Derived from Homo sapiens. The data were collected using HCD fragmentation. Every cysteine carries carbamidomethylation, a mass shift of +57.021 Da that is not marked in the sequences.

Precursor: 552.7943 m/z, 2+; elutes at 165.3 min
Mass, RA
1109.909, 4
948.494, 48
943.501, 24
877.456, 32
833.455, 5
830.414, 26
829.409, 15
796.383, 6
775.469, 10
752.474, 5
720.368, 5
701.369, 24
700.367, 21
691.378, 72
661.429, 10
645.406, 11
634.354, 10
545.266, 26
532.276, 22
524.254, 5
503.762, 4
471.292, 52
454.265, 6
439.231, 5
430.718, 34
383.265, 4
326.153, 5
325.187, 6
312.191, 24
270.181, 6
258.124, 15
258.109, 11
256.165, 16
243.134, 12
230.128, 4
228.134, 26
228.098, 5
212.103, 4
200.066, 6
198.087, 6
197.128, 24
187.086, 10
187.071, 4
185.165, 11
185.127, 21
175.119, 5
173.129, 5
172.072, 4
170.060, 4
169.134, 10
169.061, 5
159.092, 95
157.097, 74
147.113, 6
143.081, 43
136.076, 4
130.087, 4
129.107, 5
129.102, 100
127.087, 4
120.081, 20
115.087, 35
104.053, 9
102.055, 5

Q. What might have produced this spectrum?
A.
1. (+43.01)-IAWGYPNLK | almost certain

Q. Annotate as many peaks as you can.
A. y1 +K = 147.11 | y4 +PNL = 471.29 | y5 +Y = 634.35 | y6 +G = 691.38 | y7 +W = 877.46 | y7++ = 439.23 | y8 +A = 948.49 | b1 +(+43.01)-I = 157.10 | b2 +A = 228.13 | y1-NH3 = 130.09 | y4-NH3 = 454.27 | y7-NH3++ = 430.72 | a1 = 129.10 | PN internal = 212.10 | AW-CO internal = 230.13 | AW internal = 258.12 | PNL internal = 325.19 | imm Y = 136.08 | imm W = 159.09

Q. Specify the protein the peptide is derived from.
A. Large ribosomal subunit protein uL30 (RPL7, P18124), residues 140 to 148.